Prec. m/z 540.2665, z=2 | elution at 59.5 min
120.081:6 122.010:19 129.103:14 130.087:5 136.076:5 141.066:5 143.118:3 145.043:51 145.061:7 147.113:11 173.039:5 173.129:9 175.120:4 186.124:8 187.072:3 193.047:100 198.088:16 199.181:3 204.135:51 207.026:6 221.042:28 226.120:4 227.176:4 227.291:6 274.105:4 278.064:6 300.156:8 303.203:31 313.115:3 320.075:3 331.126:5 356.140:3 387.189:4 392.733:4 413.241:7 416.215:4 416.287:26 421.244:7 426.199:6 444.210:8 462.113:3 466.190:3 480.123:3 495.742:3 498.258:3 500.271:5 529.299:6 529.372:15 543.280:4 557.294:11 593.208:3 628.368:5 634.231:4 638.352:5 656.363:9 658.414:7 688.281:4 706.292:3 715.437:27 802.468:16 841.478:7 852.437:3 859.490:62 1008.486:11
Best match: AC(mmts)GSGEILVGK 99%
Calculated mass: 1078.5151 Da; Mass error: +3.1 ppm; Share of listed intensity explained: 68%; Bonds covered: 10 of 10; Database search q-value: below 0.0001; Measured neutral mass: 1078.518 Da
Interpreted peaks:
120.081 6 ?
122.010 19 ?
129.103 14 y1-H2O
130.087 5 y1-NH3
136.076 5 ?
141.066 5 ?
143.118 3 ?
145.043 51 ?
145.061 7 int GS
147.113 11 y1
173.039 5 ?
173.129 9 ?
175.120 4 ?
186.124 8 y2-H2O
187.072 3 int GE
193.047 100 a2
198.088 16 ?
199.181 3 int IL-CO
204.135 51 y2
207.026 6 int C(mmts)G
221.042 28 b2
226.120 4 ?
227.176 4 int IL
227.291 6 ?
274.105 4 int SGE
278.064 6 b3
300.156 8 int GEI
303.203 31 y3
313.115 3 ?
320.075 3 ?
331.126 5 int GSGE
356.140 3 ?
387.189 4 int SGEI
392.733 4 y8-H2O++
413.241 7 int GEIL
416.215 4 ?
416.287 26 y4
421.244 7 y9-H2O++
426.199 6 ?
444.210 8 ?
462.113 3 ?
466.190 3 ?
480.123 3 ?
495.742 3 y10-H2O++
498.258 3 ?
500.271 5 ?
529.299 6 ?
529.372 15 y5
543.280 4 ?
557.294 11 ?
593.208 3 ?
628.368 5 ?
634.231 4 ?
638.352 5 ?
656.363 9 ?
658.414 7 y6
688.281 4 ?
706.292 3 ?
715.437 27 y7
802.468 16 y8
841.478 7 y9-H2O
852.437 3 ?
859.490 62 y9
1008.486 11 y10

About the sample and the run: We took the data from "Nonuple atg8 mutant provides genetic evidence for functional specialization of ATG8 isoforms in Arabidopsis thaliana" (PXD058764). Taxon: Arabidopsis thaliana. Recorded for this sample: strain: Col-0; material: seedlings, 7-day-old; extract: streptavidin pull-down of biotinylated proteins, on-bead trypsin digest. Proteins were proteolysed with trypsin. The instrument was Orbitrap Exploris 480, and the fragmentation method was HCD.